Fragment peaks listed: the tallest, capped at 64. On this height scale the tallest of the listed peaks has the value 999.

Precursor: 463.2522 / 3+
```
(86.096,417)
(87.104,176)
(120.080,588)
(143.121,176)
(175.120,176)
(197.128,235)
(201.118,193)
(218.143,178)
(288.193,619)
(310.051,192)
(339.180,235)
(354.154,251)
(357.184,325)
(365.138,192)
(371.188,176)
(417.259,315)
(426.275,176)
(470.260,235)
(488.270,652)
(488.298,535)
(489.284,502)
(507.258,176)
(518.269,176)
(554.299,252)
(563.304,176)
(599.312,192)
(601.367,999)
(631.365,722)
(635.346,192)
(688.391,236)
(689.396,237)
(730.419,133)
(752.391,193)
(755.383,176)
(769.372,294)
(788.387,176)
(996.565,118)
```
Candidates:
1) VQELETSLAELR (95%)
Monoisotopic mass: 1386.7355 Da
Precursor mass error: -0.5 ppm
Share of listed intensity explained: 26%
Source protein: Golgin subfamily A member 2 (GOLGA2, Q08379)
Protein's organism: Homo sapiens
Precursor neutral mass: 1386.735 Da
Order not shown by the fragments: V1-E3, L8-L11
Fragment matches:
```
(86.096,417) <L/I immonium>
(87.104,176) <?>
(120.080,588) <?>
(143.121,176) <?>
(175.120,176) <y1>
(197.128,235) <?>
(201.118,193) <?>
(218.143,178) <?>
(288.193,619) <?>
(310.051,192) <?>
(339.180,235) <?>
(354.154,251) <?>
(357.184,325) <b3>
(365.138,192) <?>
(371.188,176) <?>
(417.259,315) <?>
(426.275,176) <?>
(470.260,235) <b4>
(488.270,652) <?>
(488.298,535) <?>
(489.284,502) <?>
(507.258,176) <?>
(518.269,176) <?>
(554.299,252) <?>
(563.304,176) <?>
(599.312,192) <b5>
(601.367,999) <y5>
(631.365,722) <?>
(635.346,192) <?>
(688.391,236) <y6>
(689.396,237) <?>
(730.419,133) <?>
(752.391,193) <?>
(755.383,176) <?>
(769.372,294) <b7-H2O>
(788.387,176) <?>
(996.565,118) <?>
```

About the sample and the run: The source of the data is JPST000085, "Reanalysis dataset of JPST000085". Taxon: Homo sapiens. Protein digestion was performed with trypsin. The mass spectrometer was TripleTOF 5600.